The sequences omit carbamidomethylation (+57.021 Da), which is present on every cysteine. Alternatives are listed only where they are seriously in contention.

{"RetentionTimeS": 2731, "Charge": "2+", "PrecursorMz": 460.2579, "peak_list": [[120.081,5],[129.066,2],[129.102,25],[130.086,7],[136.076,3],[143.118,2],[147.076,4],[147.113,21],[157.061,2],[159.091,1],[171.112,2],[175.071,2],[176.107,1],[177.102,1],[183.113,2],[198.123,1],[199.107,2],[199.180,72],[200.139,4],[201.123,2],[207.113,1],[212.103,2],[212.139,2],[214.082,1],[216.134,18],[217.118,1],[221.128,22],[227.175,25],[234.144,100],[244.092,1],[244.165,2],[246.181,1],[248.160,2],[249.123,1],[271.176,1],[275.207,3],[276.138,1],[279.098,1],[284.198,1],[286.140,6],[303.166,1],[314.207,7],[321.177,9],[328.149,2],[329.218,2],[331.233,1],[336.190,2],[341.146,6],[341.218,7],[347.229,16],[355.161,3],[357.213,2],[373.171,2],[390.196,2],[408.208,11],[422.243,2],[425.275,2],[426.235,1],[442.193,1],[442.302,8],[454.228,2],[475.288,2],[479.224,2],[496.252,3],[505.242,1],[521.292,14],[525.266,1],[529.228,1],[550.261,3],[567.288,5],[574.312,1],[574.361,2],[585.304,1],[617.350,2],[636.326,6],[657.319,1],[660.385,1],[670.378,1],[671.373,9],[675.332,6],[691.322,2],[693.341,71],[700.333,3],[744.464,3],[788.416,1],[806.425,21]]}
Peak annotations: 147.113 = y1 | 234.144 = y2 | 321.177 = y3 | 408.208 = y4 | 521.292 = y5 | 693.341 = y7 | 806.425 = y8 | 227.175 = b2 | 284.198 = b3 | 129.102 = y1-H2O | 130.086 = y1-NH3 | 216.134 = y2-H2O | 217.118 = y2-NH3 | 303.166 = y3-H2O | 390.196 = y4-H2O | 675.332 = y7-H2O | 788.416 = y8-H2O | 199.180 = a2 | 143.118 = int. LG-CO | 147.076 = int. SS-CO | 157.061 = int. SS-H2O | 171.112 = int. LG | 175.071 = int. SS | 183.113 = int. LS-H2O | 201.123 = int. LS | 286.140 = int. LGD | 373.171 = int. GDLS
Peptide: LLGDLSSSK
Assignment confidence: near certain
PTMs: none; Monoisotopic mass: 918.5022 Da; Error: -1.0 ppm; Bonds covered: 8 of 8; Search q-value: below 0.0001; From protein: PTB domain-containing adapter protein ced-6 isoform X1 (LOC113504275, A0A7E5WNI0); Residues: 371-379; Neutral mass: 918.501 Da; Order not shown by the fragments: none

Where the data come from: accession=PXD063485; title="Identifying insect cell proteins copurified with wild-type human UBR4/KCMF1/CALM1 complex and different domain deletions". The origin of the sample is Trichoplusia ni. Sample details: strain: High Five cells; material: purified recombinant human UBR4/KCMF1/CALM1 complex with copurified insect proteins; extract: HisTrap affinity and size-exclusion purification. Proteolytic enzyme: trypsin. The mass spectrometer used was Orbitrap Exploris 480, with HCD as the fragmentation method.